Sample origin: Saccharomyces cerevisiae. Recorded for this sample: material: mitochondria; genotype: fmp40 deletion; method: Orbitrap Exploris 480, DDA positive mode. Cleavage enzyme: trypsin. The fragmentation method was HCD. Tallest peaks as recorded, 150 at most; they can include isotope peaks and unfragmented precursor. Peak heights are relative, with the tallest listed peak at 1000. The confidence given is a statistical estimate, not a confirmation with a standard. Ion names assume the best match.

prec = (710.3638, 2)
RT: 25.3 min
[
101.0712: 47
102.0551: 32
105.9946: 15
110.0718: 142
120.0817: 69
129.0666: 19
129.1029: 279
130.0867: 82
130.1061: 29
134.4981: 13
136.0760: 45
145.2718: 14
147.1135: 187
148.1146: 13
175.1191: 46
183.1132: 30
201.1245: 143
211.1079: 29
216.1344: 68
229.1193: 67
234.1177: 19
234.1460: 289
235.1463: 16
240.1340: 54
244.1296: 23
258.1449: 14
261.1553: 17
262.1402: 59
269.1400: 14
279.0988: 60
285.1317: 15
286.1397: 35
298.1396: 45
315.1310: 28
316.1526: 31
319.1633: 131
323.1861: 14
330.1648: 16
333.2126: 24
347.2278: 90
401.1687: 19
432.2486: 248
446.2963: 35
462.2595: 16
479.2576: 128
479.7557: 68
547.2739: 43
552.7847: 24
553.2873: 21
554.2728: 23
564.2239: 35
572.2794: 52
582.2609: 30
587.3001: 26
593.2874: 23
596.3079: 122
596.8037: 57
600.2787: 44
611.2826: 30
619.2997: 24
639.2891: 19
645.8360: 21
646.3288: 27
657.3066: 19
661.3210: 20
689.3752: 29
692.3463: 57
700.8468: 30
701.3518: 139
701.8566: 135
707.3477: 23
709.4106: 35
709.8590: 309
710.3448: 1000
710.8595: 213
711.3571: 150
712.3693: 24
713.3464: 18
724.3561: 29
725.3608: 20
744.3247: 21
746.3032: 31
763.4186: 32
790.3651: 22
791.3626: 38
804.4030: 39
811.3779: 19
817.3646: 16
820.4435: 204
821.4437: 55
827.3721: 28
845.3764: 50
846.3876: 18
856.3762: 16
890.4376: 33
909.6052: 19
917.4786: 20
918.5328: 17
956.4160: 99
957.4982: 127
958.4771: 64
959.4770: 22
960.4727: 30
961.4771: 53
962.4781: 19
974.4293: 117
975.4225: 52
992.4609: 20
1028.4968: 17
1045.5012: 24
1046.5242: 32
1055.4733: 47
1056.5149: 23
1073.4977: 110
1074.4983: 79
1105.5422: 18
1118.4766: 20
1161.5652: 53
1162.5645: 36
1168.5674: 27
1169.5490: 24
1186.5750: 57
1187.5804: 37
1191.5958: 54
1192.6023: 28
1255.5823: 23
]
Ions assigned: 102.06 [a1], 110.07 [imm(H)], 120.08 [imm(F)], 129.10 [y1-H2O], 130.09 [y1-NH3], 130.11 [y1-H2O iso1], 147.11 [y1], 201.12 [a2], 211.11 [b2-H2O], 216.13 [y2-H2O], 229.12 [b2], 234.15 [y2], 298.14 [b3-H2O], 316.15 [b3], 330.16 [int. TEV], 347.23 [y3], 446.30 [y4], 479.26 [y9^2], 479.76 [y9^2 iso1], 552.78 [y10^2], 553.29 [y10^2 iso1], 572.28 [a5], 582.26 [b5-H2O], 587.30 [y11-H2O^2], 596.31 [y11^2], 600.28 [b5], 639.29 [b6-H2O], 645.84 [y12^2], 657.31 [b6], 701.35 [prec-H2O^2], 701.86 [prec-H2O^2 iso1], 744.32 [b7], 763.42 [y7], 820.44 [y8], 821.44 [y8 iso1], 827.37 [b8-H2O], 845.38 [b8], 956.42 [b9-H2O], 957.50 [y9], 974.43 [b9], 1045.50 [a10], 1055.47 [b10-H2O], 1073.50 [b10], 1074.50 [b10 iso1], 1168.57 [b11-H2O], 1186.58 [b11], 1187.58 [b11 iso1], 1191.60 [y11], 1192.60 [y11 iso1], 1255.58 [b12-H2O]
Top hit: EVSFHGSTEVLSK (prob. 99%)
Mods: none | Chemical formula: C62H98N16O22 | Calculated mass: 1418.7042 Da | Explained intensity: 48% | Bond coverage: 12 of 12 | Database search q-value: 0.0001 | Organism: Saccharomyces cerevisiae